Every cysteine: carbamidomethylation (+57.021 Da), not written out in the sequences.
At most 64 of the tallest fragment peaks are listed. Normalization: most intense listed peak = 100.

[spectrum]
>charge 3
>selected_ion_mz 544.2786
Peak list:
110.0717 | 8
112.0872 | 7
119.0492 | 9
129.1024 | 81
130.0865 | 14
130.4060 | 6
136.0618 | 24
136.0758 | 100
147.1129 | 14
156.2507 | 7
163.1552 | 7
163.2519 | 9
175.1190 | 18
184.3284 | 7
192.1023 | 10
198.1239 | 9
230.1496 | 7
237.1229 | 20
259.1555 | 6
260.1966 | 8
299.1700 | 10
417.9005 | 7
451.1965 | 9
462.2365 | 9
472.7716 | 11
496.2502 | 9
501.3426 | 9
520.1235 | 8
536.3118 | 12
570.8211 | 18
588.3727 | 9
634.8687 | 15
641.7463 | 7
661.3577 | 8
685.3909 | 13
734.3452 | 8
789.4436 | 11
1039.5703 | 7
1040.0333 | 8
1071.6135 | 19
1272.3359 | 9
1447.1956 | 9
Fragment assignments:
y1 +K 147.11
y2 +L 260.20
y4 +IQ 501.34
y5 +S 588.37
y7 +NS 789.44
y10 +PGK 1071.61
y10 2+ 536.31
y1-H2O 129.10
y1-NH3 130.09
y11-H3PO4 2+ 570.82
y12-H3PO4 2+ 634.87
y13-H3PO4 2+ 685.39
b4-H3PO4 462.24
b13-NH3 2+ 734.35
a2 237.12
int(TK) 230.15
imm Y 136.08
Sequence: YTKS[Phospho]PGKNSSIQLK
How sure: confident
Chemical formula: C68H116N19O25P
Precursor error: +0.8 ppm

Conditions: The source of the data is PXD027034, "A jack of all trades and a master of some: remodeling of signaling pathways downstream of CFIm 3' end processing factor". This sample is of Homo sapiens origin. Sample conditions: material: cultured cells (cell line). Spectra were acquired on Q Exactive HF.